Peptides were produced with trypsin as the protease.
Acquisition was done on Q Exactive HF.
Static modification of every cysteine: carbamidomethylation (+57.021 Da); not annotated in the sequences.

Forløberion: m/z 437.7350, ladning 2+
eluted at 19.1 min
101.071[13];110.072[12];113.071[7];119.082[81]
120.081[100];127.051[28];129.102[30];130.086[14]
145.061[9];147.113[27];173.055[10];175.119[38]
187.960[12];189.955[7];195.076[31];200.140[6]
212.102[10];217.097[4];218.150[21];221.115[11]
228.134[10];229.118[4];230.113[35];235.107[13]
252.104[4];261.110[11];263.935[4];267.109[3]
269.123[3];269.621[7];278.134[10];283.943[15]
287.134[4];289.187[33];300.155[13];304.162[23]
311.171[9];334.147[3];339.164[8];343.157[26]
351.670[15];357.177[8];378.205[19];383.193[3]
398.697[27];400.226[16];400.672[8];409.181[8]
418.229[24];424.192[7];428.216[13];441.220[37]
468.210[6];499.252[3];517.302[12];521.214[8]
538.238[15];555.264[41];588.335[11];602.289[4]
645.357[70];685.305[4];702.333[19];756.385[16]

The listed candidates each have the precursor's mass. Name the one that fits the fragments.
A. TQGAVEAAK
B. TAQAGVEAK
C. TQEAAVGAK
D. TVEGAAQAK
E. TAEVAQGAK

Candidate A.

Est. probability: 99%
Fragment assignments: 101.071 = Imm-Q; 129.102 = y1-H2O; 130.086 = y1-NH3; 147.113 = y1; 200.140 = y2-H2O; 212.102 = b2-H2O; 218.150 = y2; 228.134 = GAV internal; 230.113 = b2; 269.123 = b3-H2O; 287.134 = b3; 289.187 = y3; 300.155 = AVE internal; 357.177 = GAVE internal; 378.205 = y8-H2O²⁺; 418.229 = y4; 517.302 = y5; 588.335 = y6; 645.357 = y7; 756.385 = y8-NH3